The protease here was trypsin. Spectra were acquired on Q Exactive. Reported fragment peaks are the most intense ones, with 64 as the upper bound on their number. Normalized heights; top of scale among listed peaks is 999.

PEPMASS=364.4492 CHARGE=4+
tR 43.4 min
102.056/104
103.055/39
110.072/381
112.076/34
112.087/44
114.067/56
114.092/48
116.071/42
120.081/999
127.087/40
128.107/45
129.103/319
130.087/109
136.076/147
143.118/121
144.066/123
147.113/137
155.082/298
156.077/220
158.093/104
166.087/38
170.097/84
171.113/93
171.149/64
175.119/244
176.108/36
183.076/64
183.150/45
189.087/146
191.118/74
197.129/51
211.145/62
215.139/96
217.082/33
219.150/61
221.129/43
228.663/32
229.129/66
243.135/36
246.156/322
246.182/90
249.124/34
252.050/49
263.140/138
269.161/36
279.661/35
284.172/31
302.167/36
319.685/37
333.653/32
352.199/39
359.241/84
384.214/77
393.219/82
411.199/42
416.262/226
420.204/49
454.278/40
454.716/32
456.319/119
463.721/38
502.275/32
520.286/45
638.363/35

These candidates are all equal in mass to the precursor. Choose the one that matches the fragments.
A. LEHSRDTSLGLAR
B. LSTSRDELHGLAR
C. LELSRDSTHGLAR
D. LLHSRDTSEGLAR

Answer: A (LEHSRDTSLGLAR).

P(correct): 0.99
Fragment annotation:
102.056	Imm-E
110.072	Imm-H
112.087	Imm-R-17
158.093	y1-17
175.119	y1
215.139	a2
229.129	y2-17
243.135	b2
246.156	y2
352.199	a3
359.241	y3
411.199	b7-18^2+
416.262	y4
420.204	b7^2+
454.716	b8-18^2+
463.721	b8^2+